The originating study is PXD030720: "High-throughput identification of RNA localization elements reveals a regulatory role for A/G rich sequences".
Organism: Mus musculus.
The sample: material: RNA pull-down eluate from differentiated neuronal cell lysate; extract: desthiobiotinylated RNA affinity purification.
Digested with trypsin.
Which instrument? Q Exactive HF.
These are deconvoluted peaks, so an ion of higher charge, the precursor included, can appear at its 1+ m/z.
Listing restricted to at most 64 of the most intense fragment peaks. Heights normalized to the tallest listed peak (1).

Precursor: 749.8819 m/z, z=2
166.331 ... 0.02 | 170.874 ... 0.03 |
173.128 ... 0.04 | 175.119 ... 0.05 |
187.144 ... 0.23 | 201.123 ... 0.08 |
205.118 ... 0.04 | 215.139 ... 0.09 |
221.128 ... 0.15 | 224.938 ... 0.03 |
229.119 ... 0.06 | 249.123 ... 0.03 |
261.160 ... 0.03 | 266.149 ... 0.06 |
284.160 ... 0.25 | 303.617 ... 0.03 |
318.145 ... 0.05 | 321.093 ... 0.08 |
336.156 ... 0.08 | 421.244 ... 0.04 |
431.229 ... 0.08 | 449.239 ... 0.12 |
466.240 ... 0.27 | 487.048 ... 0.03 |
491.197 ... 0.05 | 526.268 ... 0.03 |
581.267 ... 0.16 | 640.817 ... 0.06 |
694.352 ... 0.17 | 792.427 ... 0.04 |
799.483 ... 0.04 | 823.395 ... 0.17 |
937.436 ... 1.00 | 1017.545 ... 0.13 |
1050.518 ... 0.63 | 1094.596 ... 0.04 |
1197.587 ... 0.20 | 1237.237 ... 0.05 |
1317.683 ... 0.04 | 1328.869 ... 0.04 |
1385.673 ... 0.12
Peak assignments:
* 175.119 = y1
* 466.240 = y4
* 581.267 = y5
* 694.352 = y6
* 823.395 = y7
* 937.436 = y8
* 1050.518 = y9
* 1197.587 = y10
* 1385.673 = y12
* 201.123 = b2
* 449.239 = b4
* 640.817 = y11-H2O(2+)
* 284.160 = b3-H2O
* 431.229 = b4-H2O
* 173.128 = a2
* 421.244 = a4
* 221.128 = int TF-CO
* 229.119 = int LD
* 249.123 = int TF
* 261.160 = int FI
* 318.145 = int STF-H2O
* 336.156 = int STF
Candidate: ISTFINELDSGFR
Estimated confidence: 0.99
Mods: none
Monoisotopic mass: 1497.7464 Da
Mass error: +1.9 ppm
Matched intensity: 78%
Cleavages seen: 10 of 12
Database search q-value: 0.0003
Source protein: Translin (Tsn, Q62348)
Location: 170-182
Precursor neutral mass: 1497.749 Da
Peptide ends: one end was not made by the enzyme
Order taken from the database: S10-F12